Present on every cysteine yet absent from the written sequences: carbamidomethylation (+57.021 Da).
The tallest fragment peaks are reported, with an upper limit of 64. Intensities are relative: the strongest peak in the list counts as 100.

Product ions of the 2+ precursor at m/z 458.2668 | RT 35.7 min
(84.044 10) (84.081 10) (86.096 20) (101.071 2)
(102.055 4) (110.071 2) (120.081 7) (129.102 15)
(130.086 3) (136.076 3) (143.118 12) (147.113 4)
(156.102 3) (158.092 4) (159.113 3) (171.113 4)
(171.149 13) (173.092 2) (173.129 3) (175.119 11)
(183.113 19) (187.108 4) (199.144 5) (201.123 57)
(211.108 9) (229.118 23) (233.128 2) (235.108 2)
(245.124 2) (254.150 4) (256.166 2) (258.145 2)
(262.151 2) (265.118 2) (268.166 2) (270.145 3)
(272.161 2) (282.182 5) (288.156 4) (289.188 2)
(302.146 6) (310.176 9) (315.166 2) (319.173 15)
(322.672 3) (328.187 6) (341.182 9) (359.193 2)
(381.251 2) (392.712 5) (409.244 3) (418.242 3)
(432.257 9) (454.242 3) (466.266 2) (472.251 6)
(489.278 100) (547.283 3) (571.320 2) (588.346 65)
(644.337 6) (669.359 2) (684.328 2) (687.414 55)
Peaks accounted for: 84.044 imm E-H2O, 86.096 imm L/I, 102.055 a1, 143.118 internal-GL-CO, 158.092 y1-NH3, 171.113 internal-GL, 171.149 internal-VV-CO, 175.119 y1, 199.144 internal-VV, 201.123 a2, 211.108 b2-H2O, 229.118 b2, 245.124 y2-NH3, 256.166 internal-VVG, 258.145 internal-LGS, 262.151 y2, 302.146 y3-NH3, 310.176 b3-H2O, 315.166 internal-GLGS, 319.173 y3, 328.187 b3, 409.244 b4-H2O, 432.257 y4, 466.266 b5-H2O, 472.251 y5-NH3, 489.278 y5, 571.320 y6-NH3, 588.346 y6, 687.414 y7
Top candidate: EVVVGLGSR [confident, 99%]
Share of listed intensity explained: 76% | Backbone bonds with an ion: 7 of 8 | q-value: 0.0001 | Order taken from the database: E1-V2

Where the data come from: The biological material was derived from Lathyrus oleraceus. Experimental condition: material: chloroplast membrane fraction; extract: sucrose gradient membrane fraction, in-gel tryptic digest. Proteins were proteolysed with trypsin. The instrument was Orbitrap Eclipse.